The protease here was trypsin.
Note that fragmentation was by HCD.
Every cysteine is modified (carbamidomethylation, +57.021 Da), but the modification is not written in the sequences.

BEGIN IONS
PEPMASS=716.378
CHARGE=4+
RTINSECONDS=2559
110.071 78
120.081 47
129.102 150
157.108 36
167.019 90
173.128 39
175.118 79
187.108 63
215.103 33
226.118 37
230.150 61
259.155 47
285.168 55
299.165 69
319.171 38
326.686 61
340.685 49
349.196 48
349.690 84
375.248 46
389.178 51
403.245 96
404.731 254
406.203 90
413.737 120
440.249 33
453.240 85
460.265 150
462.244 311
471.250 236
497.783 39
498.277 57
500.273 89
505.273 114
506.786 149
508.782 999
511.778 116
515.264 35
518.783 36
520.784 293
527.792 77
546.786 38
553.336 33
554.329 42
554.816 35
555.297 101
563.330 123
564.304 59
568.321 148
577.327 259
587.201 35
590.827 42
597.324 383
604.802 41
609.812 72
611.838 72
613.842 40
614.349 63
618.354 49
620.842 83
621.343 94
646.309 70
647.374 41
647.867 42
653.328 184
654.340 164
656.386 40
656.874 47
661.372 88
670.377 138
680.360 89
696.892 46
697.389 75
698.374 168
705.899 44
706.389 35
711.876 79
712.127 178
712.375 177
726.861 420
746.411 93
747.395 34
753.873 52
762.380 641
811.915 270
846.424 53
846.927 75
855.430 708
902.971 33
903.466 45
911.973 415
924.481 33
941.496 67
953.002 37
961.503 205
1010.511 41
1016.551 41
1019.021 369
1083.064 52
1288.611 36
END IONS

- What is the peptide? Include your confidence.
  RFVGHTKDVLSVAFSSDNRQIVSGSR
Confidence: 99%
Alternative assignments: none

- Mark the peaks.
  Imm-H = 110.071 | Imm-F = 120.081 | y1-H2O+ = 157.108 | y1+ = 175.118 | SV internal = 187.108 | DV internal = 215.103 | TK internal = 230.150 | RQ internal = 285.168 | b5++ = 299.165 | y3+ = 319.171 | b6-H2O++ = 340.685 | b6++ = 349.690 | a3+ = 375.248 | y4-NH3+ = 389.178 | b3+ = 403.245 | b7-H2O++ = 404.731 | y4+ = 406.203 | b7++ = 413.737 | b4+ = 460.265 | b8-H2O++ = 462.244 | b8++ = 471.250 | y9-NH3++ = 500.273 | y5+ = 505.273 | y9++ = 508.782 | b9-H2O++ = 511.778 | b9++ = 520.784 | b10-H2O++ = 568.321 | b10++ = 577.327 | b5+ = 597.324 | y11++ = 609.812 | b11-H2O++ = 611.838 | y6+ = 618.354 | b11++ = 620.842 | b11++ iso1 = 621.343 | y12++ = 653.328 | b12-H2O++ = 661.372 | b12++ = 670.377 | b6-H2O+ = 680.360 | b13-H2O++ = 696.892 | b13-H2O++ iso1 = 697.389 | b6+ = 698.374 | b13++ = 705.899 | p-H2O++++ = 711.876 | p-NH3++++ = 712.127 | p-NH3++++ iso1 = 712.375 | y13++ = 726.861 | y7+ = 746.411 | y14-NH3++ = 753.873 | y14++ = 762.380 | y15++ = 811.915 | y16-H2O++ = 846.424 | y16-H2O++ iso1 = 846.927 | y16++ = 855.430 | y17-H2O++ = 902.971 | y17-NH3++ = 903.466 | y17++ = 911.973 | b8+ = 941.496 | y18++ = 961.503 | y19-NH3++ = 1010.511 | y9+ = 1016.551 | y19++ = 1019.021 | y20++ = 1083.064 | y12-NH3+ = 1288.611

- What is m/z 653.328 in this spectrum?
  m/z 653.328 is due to y12++, that is, the last 12 residues (SSDNRQIVSGSR), charge 2+.